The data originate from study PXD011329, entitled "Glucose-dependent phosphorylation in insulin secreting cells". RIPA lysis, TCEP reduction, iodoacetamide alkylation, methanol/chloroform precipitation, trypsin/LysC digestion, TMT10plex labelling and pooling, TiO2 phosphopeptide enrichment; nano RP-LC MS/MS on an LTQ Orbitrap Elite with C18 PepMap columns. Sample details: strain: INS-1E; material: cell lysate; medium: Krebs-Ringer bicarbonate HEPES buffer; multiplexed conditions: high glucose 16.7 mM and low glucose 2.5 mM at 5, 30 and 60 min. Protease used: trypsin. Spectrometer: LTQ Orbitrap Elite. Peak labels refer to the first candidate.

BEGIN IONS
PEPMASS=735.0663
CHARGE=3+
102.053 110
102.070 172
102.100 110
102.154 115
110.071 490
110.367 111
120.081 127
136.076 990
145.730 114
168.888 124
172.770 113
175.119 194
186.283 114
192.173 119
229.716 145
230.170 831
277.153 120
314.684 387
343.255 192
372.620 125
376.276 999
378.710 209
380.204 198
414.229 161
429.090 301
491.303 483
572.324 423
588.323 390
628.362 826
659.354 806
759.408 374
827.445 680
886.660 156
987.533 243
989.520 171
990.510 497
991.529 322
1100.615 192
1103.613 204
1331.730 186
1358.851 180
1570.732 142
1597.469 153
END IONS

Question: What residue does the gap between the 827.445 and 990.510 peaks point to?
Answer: The gap comes to 163.065. The residue that fits is tyrosine (Y), residue mass 163.063.

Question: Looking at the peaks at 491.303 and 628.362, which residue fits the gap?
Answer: They sit 137.059 apart, and that matches histidine (H) (residue mass 137.059).

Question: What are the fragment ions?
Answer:
376.276  y1
136.076  imm. Y
230.170  whole tag
628.362  y3
659.354  b4
827.445  b6
990.510  b7
110.071  imm. H
491.303  y2
588.323  b3
314.684  y3²⁺
759.408  y4
380.204  y4²⁺
277.153  internal YL
102.053  imm. E

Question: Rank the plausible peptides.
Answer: {"[TMT6plex]-ETQAPAYLIDLMHDK[TMT6plex]": "confident, 99%"}

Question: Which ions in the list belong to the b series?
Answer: b3, b4, b6 and b7.

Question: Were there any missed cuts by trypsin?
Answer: No, none.